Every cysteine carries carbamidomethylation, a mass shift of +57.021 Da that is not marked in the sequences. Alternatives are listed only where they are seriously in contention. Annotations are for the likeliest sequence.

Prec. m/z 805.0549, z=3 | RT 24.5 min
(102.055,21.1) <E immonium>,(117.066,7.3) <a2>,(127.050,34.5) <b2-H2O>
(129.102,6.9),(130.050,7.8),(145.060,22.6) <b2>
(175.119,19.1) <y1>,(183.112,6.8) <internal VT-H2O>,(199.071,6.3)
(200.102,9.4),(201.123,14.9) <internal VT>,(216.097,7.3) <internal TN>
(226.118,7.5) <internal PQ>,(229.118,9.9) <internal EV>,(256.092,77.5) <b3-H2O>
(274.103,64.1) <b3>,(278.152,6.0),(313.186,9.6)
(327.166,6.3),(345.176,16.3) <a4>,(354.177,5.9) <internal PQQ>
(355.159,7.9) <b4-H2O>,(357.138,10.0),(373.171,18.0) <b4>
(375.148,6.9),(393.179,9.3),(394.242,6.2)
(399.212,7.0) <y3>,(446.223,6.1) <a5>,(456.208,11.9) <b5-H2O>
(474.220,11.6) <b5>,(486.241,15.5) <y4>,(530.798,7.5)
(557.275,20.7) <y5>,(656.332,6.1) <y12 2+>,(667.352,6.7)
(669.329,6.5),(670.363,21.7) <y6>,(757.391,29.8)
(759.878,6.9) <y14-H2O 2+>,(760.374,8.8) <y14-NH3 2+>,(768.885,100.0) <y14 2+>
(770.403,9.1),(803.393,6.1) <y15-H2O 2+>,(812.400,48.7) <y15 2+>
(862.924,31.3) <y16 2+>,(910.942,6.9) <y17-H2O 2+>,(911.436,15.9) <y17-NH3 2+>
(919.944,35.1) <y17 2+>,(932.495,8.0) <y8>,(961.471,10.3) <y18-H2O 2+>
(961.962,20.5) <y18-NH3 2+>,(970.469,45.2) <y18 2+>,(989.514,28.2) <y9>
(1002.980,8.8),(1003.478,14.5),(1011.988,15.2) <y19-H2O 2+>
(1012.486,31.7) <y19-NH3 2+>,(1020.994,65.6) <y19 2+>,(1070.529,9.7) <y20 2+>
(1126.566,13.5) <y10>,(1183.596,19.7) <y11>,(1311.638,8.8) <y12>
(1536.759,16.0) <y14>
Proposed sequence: GSEVTTNTSPQQGHGYVLASSHR
Estimated probability: 99%
Molecular formula: C100H157N33O37 | Mass error: +0.4 ppm

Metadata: The sample comes from Homo sapiens. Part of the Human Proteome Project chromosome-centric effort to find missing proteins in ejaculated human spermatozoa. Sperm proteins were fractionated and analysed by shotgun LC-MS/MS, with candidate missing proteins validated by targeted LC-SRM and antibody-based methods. Conditions of this sample: material: ejaculated spermatozoa. Fragmentation mode: HCD.